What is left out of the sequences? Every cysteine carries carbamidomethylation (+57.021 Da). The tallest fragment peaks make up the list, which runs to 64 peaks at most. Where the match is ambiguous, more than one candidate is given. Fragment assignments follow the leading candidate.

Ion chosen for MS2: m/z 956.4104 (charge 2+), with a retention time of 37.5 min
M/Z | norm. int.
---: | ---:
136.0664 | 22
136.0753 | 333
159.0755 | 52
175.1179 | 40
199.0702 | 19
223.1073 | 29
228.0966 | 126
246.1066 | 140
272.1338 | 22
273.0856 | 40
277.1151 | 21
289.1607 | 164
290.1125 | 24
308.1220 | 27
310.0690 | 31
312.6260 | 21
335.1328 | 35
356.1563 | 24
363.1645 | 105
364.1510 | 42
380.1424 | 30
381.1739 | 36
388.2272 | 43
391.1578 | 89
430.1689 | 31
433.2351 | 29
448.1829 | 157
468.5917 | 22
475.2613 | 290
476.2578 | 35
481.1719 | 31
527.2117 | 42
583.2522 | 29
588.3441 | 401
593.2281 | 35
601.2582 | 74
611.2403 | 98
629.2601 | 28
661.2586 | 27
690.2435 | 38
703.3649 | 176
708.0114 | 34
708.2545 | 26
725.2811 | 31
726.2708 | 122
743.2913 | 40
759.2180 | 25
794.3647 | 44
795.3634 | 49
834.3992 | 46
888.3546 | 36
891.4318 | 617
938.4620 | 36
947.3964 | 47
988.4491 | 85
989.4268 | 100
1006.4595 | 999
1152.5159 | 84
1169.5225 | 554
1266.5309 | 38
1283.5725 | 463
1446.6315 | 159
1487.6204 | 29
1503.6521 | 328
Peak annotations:
ion	m/z
y(1) +R	175.1179
y(2) +N	289.1607
y(3) +V	388.2272
y(4) +S	475.2613
y(5) +L	588.3441
y(6) +D	703.3649
y(7) +M	834.3992
y(8) +G	891.4318
y(9) +N(+0.98)	1006.4595
y(10) +Y	1169.5225
y(11) +N	1283.5725
y(12) +Y	1446.6315
y(13) +G	1503.6521
b(2) +TG	159.0755
b(3) +S	246.1066
b(6) +YGY	629.2601
b(7) +N	743.2913
y(2)-NH3	272.1338
y(9)-H2O	988.4491
y(9)-NH3	989.4268
y(10)-NH3	1152.5159
y(11)-NH3	1266.5309
b(3)-H2O	228.0966
b(4)-H2O	391.1578
b(5)-H2O	448.1829
b(6)-H2O	611.2403
b(7)-H2O	725.2811
b(7)-NH3	726.2708
b(8)-H2O	888.3546
a(6)	601.2582
prec-H2O^2	947.3964
int GSY-H2O	290.1125
int GSY	308.1220
int GYN	335.1328
imm. Y	136.0753
Match: TGSYGYNYN(+0.98)GMDLSVNR, 99%
PTMs: deamidation on N9
Formula: C81H118N22O30S
Precursor error: -2.2 ppm
Backbone bonds with an ion: 15 of 16
Protein: Homeobox protein Hox-B5 (HOXB5, P09067)
Position in protein: 42-58
Taxon: Homo sapiens
Precursor neutral mass: 1910.806 Da
Residues whose order the peaks leave open: T1-G2

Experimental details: The biological material was derived from Homo sapiens. Note that fragmentation was by HCD.